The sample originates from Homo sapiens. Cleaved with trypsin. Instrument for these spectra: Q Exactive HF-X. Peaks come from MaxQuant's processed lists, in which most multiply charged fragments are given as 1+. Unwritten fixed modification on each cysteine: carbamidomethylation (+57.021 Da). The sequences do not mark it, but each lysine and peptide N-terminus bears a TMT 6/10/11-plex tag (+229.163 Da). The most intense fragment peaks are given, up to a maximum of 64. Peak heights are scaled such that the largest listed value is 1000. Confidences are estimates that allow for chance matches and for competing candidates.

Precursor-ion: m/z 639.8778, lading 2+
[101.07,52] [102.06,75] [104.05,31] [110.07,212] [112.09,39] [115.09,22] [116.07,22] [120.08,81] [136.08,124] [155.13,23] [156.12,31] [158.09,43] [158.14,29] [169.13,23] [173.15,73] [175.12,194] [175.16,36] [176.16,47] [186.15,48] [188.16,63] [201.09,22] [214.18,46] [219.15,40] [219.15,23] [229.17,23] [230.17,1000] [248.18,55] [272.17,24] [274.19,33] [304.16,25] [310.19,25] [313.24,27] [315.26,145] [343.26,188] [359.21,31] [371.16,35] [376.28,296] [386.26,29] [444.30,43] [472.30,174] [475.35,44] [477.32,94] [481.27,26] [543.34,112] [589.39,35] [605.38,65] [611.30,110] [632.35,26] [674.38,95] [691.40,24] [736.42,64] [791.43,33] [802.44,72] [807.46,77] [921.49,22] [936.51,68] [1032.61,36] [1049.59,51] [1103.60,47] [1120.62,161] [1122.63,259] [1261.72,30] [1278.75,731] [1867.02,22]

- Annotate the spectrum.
  101.07: imm Q; 102.06: imm E; 104.05: imm M; 230.17: intact tag; 315.26: a1; 343.26: b1; 376.28: y1; 444.30: a2; 472.30: b2; 477.32: y2; 543.34: b3; 605.38: y3; 674.38: b4; 736.42: y4; 802.44: b5; 807.46: y5; 936.51: y6; 1278.75: precursor

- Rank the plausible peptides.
  LEAMQTK
Conf.: 0.99

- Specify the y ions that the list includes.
  y1, y2, y3, y4, y5 and y6.

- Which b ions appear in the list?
  b1, b2, b3, b4 and b5.

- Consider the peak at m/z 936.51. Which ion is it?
  Ion: y6. m/z: 936.51. Corresponds to the last 6 residues (EAMQTK), charge 1+.

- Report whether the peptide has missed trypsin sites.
  Missed cleavages: none.